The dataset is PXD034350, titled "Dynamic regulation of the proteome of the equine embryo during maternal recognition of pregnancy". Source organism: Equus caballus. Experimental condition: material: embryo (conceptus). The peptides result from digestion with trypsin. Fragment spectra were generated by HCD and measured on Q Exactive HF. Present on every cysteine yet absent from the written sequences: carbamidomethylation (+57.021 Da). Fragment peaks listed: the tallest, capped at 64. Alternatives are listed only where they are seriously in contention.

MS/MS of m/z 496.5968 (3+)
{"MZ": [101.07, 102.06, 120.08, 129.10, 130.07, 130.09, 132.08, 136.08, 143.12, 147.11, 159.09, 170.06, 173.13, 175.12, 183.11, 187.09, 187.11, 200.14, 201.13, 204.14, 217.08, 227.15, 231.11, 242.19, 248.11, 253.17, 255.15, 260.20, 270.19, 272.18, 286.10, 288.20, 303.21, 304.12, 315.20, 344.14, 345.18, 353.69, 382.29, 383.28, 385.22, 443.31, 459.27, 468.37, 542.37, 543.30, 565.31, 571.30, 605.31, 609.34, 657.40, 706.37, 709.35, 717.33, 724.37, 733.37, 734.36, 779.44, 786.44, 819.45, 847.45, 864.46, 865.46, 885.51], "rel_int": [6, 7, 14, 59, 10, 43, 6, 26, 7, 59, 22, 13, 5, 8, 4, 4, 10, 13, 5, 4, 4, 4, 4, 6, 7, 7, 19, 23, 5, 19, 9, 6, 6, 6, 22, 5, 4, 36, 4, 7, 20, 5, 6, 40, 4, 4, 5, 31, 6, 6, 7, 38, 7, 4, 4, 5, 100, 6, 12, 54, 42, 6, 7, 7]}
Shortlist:
* WLSSEVEDVKPAK, almost certain
Modified residues: none; Precursor error: +1.2 ppm; Bond coverage: 6 of 12; Neutral mass: 1486.769 Da
Explained peaks:
m/z 102.06: E immonium
m/z 129.10: y1-H2O
m/z 130.09: y1-NH3
m/z 147.11: y1
m/z 159.09: W immonium
m/z 200.14: y2-H2O
m/z 201.13: y2-NH3
m/z 272.18: a2
m/z 286.10: int(SSE-H2O)
m/z 304.12: int(SSE)
m/z 315.20: y3
m/z 344.14: int(VED)
m/z 542.37: y5
m/z 657.40: y6
m/z 786.44: y7
m/z 885.51: y8
Likely also present: IRDWYLK, charge 2, m/z 497.28; its peaks: y2 260.20, b2 270.19, b3 385.22, b4 571.30, y4 609.34, y5 724.37, b5 734.36, b6 847.45